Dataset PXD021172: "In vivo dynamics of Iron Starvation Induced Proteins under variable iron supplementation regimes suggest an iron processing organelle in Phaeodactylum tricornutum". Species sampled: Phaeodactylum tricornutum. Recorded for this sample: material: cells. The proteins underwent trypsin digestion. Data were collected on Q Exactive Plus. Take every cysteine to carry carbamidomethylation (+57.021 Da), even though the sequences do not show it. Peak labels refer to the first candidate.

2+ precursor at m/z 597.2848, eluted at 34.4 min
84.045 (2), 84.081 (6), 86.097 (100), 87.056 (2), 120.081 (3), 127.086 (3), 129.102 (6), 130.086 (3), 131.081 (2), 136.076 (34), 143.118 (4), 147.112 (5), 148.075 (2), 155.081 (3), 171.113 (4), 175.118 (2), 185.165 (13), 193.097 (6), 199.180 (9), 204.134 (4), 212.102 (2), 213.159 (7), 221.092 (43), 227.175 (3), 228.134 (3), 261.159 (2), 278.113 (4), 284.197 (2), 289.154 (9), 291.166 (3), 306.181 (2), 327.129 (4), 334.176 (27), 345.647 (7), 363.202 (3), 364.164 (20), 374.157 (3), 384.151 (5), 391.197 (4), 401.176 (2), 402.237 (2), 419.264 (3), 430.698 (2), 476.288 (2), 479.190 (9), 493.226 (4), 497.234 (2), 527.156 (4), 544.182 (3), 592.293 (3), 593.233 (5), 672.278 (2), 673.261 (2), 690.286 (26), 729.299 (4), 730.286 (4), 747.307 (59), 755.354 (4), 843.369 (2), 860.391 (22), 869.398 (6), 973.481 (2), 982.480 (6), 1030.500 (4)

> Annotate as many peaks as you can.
{"147.112": "y(1) +K", "204.134": "y(2) +G", "364.164": "y(3) +C", "479.190": "y(4) +D", "593.233": "y(5) +N", "690.286": "y(6) +P", "345.647": "y(6)++", "747.307": "y(7) +G", "374.157": "y(7)++", "860.391": "y(8) +L", "430.698": "y(8)++", "973.481": "y(9) +L", "1030.500": "y(10) +G", "221.092": "b(2) +YG", "334.176": "b(3) +L", "129.102": "y(1)-H2O", "130.086": "y(1)-NH3", "672.278": "y(6)-H2O", "673.261": "y(6)-NH3", "729.299": "y(7)-H2O", "730.286": "y(7)-NH3", "843.369": "y(8)-NH3", "193.097": "a(2)", "306.181": "a(3)", "127.086": "internal GP-CO", "143.118": "internal GL-CO", "155.081": "internal GP", "171.113": "internal GL", "199.180": "internal LL-CO", "212.102": "internal PN", "227.175": "internal LL", "284.197": "internal GLL", "327.129": "internal PND", "384.151": "internal GPND", "544.182": "internal PNDCG", "84.081": "immonium K-NH3", "86.097": "immonium L/I", "87.056": "immonium N", "136.076": "immonium Y"}

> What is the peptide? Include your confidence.
YGLLGPNDCGK
Posterior probability: 99%
Other candidates: nothing close
Probable second peptide in the scan: VIINYVSDGSK (2+), giving b(2) 213.159, y(3) 291.166, y(5) 493.226, y(6) 592.293, y(7) 755.354, y(8) 869.398, y(9) 982.480